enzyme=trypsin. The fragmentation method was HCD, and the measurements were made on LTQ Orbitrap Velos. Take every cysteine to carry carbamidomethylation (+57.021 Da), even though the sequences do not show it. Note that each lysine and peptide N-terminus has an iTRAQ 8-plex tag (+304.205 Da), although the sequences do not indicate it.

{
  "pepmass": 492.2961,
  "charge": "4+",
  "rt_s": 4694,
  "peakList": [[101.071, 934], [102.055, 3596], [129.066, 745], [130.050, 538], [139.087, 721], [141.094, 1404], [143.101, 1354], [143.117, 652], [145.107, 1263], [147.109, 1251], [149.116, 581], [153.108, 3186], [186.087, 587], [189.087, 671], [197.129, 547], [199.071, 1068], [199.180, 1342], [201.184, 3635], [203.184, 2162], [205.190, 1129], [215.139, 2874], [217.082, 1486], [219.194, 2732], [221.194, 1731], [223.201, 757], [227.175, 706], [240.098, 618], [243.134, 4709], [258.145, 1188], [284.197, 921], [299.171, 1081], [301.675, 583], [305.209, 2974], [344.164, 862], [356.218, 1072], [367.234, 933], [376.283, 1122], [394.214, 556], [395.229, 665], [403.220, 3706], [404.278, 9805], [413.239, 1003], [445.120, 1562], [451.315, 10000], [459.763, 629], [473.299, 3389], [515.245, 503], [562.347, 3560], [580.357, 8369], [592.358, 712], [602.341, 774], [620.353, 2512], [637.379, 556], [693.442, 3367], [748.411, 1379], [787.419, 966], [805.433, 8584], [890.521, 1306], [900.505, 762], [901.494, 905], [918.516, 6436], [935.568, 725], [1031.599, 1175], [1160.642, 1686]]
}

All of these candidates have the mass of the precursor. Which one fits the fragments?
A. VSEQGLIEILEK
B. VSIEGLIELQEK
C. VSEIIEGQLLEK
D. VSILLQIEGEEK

Answer: A
How many b and y ions match? 11 for A, 3 for B, 6 for C and 3 for D.

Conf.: very strong, 99%
Fragment matches: {"y1": 451.315, "b1": 404.278, "b5": 805.433, "y2": 580.357, "b6": 918.516, "internal IE": 243.134, "imm. E": 102.055, "y2-H2O": 562.347, "b2-H2O": 473.299, "y3": 693.442, "tag ion": 305.209, "internal IE-CO": 215.139, "b3": 620.353, "b8": 1160.642, "internal SE": 217.082, "b4": 748.411, "internal LI-CO": 199.180, "a6": 890.521, "b7": 1031.599, "a1": 376.283, "internal QGL": 299.171, "internal LIE": 356.218, "internal SE-H2O": 199.071, "internal GLIE": 413.239, "b5-H2O": 787.419, "imm. Q": 101.071, "internal GLI": 284.197, "b6-NH3": 901.494, "b3-H2O": 602.341, "b6-H2O": 900.505, "y5": 935.568, "a3": 592.358, "internal LI": 227.175, "internal SE-CO": 189.087, "internal QG": 186.087}